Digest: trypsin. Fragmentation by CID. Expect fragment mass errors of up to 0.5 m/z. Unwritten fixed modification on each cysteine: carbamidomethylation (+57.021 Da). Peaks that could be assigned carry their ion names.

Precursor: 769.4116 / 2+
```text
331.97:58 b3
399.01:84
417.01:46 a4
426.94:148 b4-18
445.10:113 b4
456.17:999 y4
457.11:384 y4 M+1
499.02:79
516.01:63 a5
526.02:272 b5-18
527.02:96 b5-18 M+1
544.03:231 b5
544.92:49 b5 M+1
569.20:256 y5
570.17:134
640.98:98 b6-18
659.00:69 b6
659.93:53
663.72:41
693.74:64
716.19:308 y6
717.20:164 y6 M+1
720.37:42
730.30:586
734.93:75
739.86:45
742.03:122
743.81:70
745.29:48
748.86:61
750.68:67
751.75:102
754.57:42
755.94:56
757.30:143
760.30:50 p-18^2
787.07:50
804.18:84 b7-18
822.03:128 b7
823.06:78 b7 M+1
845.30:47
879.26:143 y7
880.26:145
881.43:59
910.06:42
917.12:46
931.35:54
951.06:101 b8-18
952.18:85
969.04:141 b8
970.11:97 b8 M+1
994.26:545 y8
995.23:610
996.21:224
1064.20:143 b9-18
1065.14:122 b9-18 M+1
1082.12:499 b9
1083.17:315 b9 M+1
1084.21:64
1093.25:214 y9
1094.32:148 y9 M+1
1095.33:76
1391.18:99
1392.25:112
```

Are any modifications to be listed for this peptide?
No.

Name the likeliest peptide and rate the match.
1) ESDLVDYFIPLVK - 0.99